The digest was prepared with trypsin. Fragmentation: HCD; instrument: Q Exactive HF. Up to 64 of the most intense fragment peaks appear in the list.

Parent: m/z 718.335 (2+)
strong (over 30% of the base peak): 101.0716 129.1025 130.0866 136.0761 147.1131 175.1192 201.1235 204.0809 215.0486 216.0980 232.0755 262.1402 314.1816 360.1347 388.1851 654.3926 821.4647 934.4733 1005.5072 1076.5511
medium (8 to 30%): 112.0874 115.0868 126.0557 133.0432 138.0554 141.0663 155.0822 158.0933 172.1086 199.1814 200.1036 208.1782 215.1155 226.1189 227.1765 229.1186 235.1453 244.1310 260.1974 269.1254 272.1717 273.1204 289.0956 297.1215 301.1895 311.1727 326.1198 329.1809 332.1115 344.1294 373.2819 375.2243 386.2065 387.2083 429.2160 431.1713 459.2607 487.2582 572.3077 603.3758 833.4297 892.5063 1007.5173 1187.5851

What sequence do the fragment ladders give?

The precursor appears at m/z 718.335 with charge 2+; its neutral mass is 1434.655 Da.

Stepping through the y ions from the C-terminus, beginning from water plus a proton (19.018):
y1 147.1131: +128.0953 = K
y2 260.1974: +113.0843 = L/I
y3 373.2819: +113.0845 = L/I
y5 603.3758: +230.0939 = a gap consistent with E + T, or M + V
y7 833.4297: +230.0539 = maybe D + D
y8 934.4733: +101.0436 = T
y9 1005.5072: +71.0339 = A
y10 1076.5511: +71.0439 = A
From the final y ion to the full peptide (MH+): 359.11 = a gap of unknown composition

b ladder, read from the N-terminal end, beginning with a proton (1.007):
b2 232.0755: +231.0682 = a gap consistent with A + C(+57.02)
b3 360.1347: +128.0592 = Q
b4 431.1713: +71.0366 = A

So far the sequence reads <231.0682>QAAT<230.0539><230.0939>LLK, with masses in place of the unread parts. Any L could be I.

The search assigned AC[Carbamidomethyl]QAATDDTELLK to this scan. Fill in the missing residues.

- AC[Carbamidomethyl]: calculated 231.068, observed 231.0682
- DD: calculated 230.054, observed 230.0539
- TE: calculated 230.090, observed 230.0939
The whole peptide comes to 1434.666 Da, against 1434.655 measured.

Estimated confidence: 99%
Identified fragments: 147.1131 y1, 260.1974 y2, 373.2819 y3, 603.3758 y5, 833.4297 y7, 934.4733 y8, 1005.5072 y9, 1076.5511 y10, 232.0755 b2, 360.1347 b3, 431.1713 b4, 129.1025 y1-H2O, 130.0866 y1-NH3, 1187.5851 y11-NH3, 204.0809 a2, 226.1189 int(AAT-H2O), 244.1310 int(AAT), 332.1115 int(TDD), 101.0716 Q immonium, 133.0432 C(cam) immonium